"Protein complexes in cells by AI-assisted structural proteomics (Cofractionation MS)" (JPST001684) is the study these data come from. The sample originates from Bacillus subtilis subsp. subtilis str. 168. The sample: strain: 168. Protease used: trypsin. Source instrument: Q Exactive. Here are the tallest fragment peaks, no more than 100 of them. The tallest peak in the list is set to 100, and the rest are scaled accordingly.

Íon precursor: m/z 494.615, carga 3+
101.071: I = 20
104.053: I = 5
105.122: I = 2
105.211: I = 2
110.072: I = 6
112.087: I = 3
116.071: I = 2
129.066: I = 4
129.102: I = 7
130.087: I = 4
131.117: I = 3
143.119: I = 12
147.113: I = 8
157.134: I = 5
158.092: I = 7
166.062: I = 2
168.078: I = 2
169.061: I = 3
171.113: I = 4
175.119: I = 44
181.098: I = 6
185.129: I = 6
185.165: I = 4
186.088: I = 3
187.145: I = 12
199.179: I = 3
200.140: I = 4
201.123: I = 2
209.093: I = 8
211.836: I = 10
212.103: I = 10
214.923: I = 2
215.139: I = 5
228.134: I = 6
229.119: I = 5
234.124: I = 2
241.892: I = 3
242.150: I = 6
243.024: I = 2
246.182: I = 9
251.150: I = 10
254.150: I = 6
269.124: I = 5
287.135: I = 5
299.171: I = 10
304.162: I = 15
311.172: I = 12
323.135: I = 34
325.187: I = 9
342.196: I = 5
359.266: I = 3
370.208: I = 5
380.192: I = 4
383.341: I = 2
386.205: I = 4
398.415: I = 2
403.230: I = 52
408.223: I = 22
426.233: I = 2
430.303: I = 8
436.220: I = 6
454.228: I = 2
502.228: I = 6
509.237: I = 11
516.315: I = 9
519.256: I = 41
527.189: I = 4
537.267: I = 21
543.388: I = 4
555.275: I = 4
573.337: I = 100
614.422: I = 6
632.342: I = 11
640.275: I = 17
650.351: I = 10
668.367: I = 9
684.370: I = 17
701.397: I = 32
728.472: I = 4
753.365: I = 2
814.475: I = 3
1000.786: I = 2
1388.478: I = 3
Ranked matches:
- EPNLTLLQGIVER (firm)
Mods: none; Monoisotopic mass: 1480.8249 Da; Intensity explained: 64%; Backbone bonds with an ion: 9 of 12; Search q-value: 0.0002; Protein match: tRNA uridine 5-carboxymethylaminomethyl modification enzyme MnmG (mnmG, P25812); Observed mass: 1480.823 Da; Order not fixed by the main ion series: E1-L4
Peak labels: y5 573.337, y3 403.230, y1 175.119, b3-18 323.135, y6 701.397, b5-18 537.267, imm(Q) 101.071, y6-17 684.370, y2 304.162, internal GI-28 143.119, internal LT-28 187.145, b6-18 650.351, internal PN 212.103, internal LQG 299.171, b6 668.367, y4 516.315, internal PNL 325.187, b2-18 209.093, y1-17 158.092, internal NL 228.134, b4-18 436.220, internal LQ 242.150, y6-18^2+ 342.196, internal VE 229.119, internal LT 215.139, y2-17 287.135, b5 555.275, internal NL-28 200.140, internal GI 171.113, y3-17 386.205, y7 814.475, internal QG 186.088, imm(R-17) 112.087, a4 426.233, internal VE-28 201.123, b4 454.228